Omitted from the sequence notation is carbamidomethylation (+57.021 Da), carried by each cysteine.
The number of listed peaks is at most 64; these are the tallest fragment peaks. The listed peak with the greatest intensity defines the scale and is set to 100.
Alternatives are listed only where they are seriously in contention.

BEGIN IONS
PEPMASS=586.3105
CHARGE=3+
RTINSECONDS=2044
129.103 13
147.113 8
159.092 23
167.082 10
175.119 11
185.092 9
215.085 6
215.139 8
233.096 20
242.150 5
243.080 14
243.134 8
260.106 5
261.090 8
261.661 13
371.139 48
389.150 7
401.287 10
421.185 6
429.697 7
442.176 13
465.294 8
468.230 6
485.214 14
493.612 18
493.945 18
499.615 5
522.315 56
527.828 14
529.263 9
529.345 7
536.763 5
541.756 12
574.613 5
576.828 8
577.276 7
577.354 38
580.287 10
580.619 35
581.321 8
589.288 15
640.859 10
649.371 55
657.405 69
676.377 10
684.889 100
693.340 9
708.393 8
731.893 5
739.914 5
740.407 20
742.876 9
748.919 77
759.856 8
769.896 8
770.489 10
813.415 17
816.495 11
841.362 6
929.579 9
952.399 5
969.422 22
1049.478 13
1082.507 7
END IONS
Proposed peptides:
* EMQAQDRQLAGQLLR (99%)
Modifications: none
Chemical formula: C72H125N25O24S
Monoisotopic mass: 1755.9050 Da
Matched intensity: 58%
Cleavages seen: 9 of 14
Measured neutral mass: 1755.910 Da
Residues whose order the peaks leave open: E1-M2, Q5-D6, R7-Q8, A10-G11
Peak assignments: y1 (175.119), y3 (401.287), y4 (529.345), y6 (657.405), y7 (770.489), y9^2 (527.828), y11^2 (649.371), y12^2 (684.889), y13^2 (748.919), y13^3 (499.615), b2 (261.090), b3 (389.150), y10-NH3^2 (576.828), y11-NH3^2 (640.859), y12-NH3^2 (676.377), y13-H2O^2 (739.914), y13-NH3^2 (740.407), b2-H2O (243.080), b3-H2O (371.139), b4-H2O (442.176), b7-H2O (841.362), b7-H2O^2 (421.185), b8-H2O (969.422), b8-H2O^2 (485.214), b9-H2O (1082.507), b9-H2O^2 (541.756), b10-H2O^2 (577.276), a2 (233.096), int(QL) (242.150), int(MQ) (260.106)

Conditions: The technique used to fragment the peptides was HCD. Sample: chemically synthesised peptides.